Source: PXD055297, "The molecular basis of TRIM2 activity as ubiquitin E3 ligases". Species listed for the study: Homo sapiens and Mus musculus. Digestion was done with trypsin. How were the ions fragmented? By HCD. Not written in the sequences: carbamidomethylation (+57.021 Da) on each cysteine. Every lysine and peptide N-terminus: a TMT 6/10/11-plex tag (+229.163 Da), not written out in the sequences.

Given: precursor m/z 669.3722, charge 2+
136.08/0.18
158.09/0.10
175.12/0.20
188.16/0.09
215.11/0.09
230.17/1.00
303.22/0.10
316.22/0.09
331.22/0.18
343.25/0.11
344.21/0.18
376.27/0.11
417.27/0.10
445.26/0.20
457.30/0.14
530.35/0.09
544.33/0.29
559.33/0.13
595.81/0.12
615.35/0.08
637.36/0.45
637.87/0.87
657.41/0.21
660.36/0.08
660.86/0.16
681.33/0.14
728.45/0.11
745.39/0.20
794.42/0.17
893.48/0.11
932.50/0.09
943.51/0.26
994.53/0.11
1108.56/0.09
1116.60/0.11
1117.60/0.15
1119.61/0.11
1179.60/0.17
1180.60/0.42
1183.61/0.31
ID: NTVIATGGYGR (0.99)
Mods: only the fixed ones; Backbone bonds with an ion: 6 of 10; Taxon: Mus musculus; Precursor neutral mass: 1336.730 Da; Stretches of unproven order: T6-G10
Assigned peaks:
Imm-Y: 136.08
y(1)-NH3: 158.09
y(1): 175.12
y(2)-NH3: 215.11
tag ion: 230.17
a(1): 316.22
b(1): 344.21
a(2): 417.27
b(2): 445.26
b(3): 544.33
b(4): 657.41
p-H2O++: 660.36
p-NH3++: 660.86
y(7): 681.33
b(5): 728.45
y(8): 794.42
y(9): 893.48
y(10): 994.53